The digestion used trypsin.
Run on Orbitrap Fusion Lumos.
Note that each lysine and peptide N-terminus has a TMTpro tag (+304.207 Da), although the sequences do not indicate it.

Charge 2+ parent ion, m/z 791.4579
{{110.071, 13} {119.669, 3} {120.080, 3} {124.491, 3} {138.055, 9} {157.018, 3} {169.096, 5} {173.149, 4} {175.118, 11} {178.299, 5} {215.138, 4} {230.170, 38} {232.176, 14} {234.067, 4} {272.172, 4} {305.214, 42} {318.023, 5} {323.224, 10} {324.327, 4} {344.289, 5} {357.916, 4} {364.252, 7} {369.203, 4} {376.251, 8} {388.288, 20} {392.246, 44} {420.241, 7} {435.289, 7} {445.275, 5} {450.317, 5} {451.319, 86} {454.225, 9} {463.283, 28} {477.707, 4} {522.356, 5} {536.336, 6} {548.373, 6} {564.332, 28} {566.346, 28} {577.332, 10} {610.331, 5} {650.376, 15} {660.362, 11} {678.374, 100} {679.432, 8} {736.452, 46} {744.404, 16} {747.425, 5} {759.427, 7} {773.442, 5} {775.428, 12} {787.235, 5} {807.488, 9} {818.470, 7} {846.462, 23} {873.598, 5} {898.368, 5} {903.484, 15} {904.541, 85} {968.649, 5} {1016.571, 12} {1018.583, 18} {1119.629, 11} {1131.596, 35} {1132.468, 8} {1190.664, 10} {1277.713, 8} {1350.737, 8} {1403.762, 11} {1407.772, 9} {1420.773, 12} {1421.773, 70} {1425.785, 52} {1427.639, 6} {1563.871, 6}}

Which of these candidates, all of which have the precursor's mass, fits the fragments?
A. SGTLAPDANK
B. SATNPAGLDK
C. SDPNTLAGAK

B fits best. Matched b and y ions: 4 for A, 18 for B and 5 for C.

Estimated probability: 99%
Labelled peaks: PA internal 169.096 | intact tag 305.214 | a1 364.252 | b1 392.246 | a2 435.289 | b2-H2O 445.275 | y1 451.319 | PAGLD internal 454.225 | b2 463.283 | a3 536.336 | b3 564.332 | y2 566.346 | a4 650.376 | b4-H2O 660.362 | b4 678.374 | y3 679.432 | y4 736.452 | b5 775.428 | y5 807.488 | a6 818.470 | b6 846.462 | b7 903.484 | y6 904.541 | b8 1016.571 | y7 1018.583 | y8 1119.629 | b9 1131.596 | y9 1190.664